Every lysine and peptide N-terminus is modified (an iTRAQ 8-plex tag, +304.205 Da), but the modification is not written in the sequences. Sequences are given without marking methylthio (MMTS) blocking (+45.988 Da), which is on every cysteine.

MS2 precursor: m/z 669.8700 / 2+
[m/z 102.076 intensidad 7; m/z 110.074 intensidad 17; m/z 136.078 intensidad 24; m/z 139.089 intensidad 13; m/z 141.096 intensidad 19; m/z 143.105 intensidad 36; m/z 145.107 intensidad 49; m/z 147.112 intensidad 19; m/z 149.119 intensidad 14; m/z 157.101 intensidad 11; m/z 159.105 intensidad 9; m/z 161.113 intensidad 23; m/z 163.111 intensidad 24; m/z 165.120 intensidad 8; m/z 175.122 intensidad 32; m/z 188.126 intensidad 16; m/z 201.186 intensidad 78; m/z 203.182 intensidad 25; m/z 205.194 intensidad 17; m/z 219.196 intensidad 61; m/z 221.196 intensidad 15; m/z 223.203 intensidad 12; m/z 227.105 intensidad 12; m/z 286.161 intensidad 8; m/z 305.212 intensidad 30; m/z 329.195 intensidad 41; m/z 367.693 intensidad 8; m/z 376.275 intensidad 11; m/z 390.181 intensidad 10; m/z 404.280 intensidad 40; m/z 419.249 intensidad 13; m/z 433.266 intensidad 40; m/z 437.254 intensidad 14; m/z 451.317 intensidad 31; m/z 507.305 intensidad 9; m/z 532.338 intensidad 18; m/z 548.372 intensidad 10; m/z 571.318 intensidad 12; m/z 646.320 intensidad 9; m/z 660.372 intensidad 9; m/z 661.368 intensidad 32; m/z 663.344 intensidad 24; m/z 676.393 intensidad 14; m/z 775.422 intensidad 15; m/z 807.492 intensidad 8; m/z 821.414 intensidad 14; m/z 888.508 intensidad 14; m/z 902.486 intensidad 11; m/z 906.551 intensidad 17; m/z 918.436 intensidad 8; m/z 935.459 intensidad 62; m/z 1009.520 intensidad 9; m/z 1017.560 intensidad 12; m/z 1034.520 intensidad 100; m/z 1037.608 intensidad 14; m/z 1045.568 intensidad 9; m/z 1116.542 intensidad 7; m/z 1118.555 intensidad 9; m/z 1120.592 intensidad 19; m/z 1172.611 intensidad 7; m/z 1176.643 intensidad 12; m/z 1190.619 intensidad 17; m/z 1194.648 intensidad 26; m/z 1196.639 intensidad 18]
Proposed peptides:
#1 VNGTPEYVR - 0.98
PTMs: only the fixed ones | Molecular formula: C52[13C]7H95N16[15N]O18 | Error: +0.6 ppm | Share of listed intensity explained: 21% | Bonds covered: 5 of 8 | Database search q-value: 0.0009 | Order not fixed by the main ion series: G3-T4, P5-E6, Y7-V8
Explained peaks: 935.459 [y8], 404.280 [b1], 175.122 [y1], 305.212 [whole tag], 663.344 [y5], 136.078 [imm(Y)], 676.393 [b4], 821.414 [y7], 437.254 [y3], 902.486 [b6], 646.320 [y5-NH3], 918.436 [y8-NH3]

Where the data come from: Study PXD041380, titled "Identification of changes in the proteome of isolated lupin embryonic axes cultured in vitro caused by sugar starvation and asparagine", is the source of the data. The study covers Lupinus albus and Lupinus mutabilis. Sample details: material: embryonic axes; time: 96 h in vitro culture; medium: Heller medium. Enzyme used for proteolysis: trypsin. Spectrometer: Q Exactive.